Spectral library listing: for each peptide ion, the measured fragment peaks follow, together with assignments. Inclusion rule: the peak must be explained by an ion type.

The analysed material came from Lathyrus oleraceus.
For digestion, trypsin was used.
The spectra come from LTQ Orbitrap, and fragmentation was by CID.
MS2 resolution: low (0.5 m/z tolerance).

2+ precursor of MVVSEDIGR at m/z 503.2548
158.0	59	y1-NH3+
203.1	206	a2+
231.0	247	b2+
330.1	121	b3+
345.3	54	y3+
388.3	114	y7++
417.2	40	b4+
460.3	122	y4+
494.3	475	p-H2O++
546.2	35	b5+
589.3	113	y5+
676.3	401	y6+
677.4	79	y6+ 13C
775.4	999	y7+
776.3	197	y7+ 13C
874.4	44	y8+
Probability: 99%

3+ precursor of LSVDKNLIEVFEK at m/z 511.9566
201.1	65	b2+
382.8	54	y6++
385.8	28	b7++
423.3	52	y3+
433.4	97	b8-H2O++
442.3	152	b8++
522.3	48	y4+
560.4	24	y9++
618.0	148	y10++
633.4	39	y5-H2O+
651.3	556	y5+
652.4	122	y5+ 13C
657.5	122	b6+
658.5	25	b6+ 13C
667.5	999	y11++
711.1	295	y12++
764.4	85	y6+
770.4	199	b7+
771.4	39	b7+ 13C
883.4	41	b8+
Probability: 99%

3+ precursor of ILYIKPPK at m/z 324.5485
199.2	184	a2+
227.1	167	b2+ or y2-NH3+
249.2	91	y6+++
341.2	90	y3+
373.2	425	y6++
430.1	999	y7++
469.3	81	y4+
582.3	51	y5+
Probability: 99%

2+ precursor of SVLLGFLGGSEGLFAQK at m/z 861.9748
346.2	766	y3+
493.3	612	y4+
663.3	441	y6+
712.5	380	b7-H2O+ or y14++
759.5	392	a8+
769.2	493	y15++
936.4	452	y9+
993.5	999	y10+
1060.4	396	b11+
1377.6	424	b14+
Probability: 99%

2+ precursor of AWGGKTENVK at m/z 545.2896
230.1	129	a2+
258.1	182	b2+
360.2	98	y3+
416.9	721	y8++
500.3	69	b5+
510.0	385	y9++
536.5	475	p-H2O++
590.3	283	y5+
730.2	107	b7+
775.4	130	y7+
776.4	55	y7+ 13C
814.4	79	y8-H2O+
815.4	89	y8-NH3+
832.4	999	y8+
833.5	378	y8+ 13C
844.4	66	b8+
943.5	140	b9+
944.5	69	b9+ 13C
Probability: 99%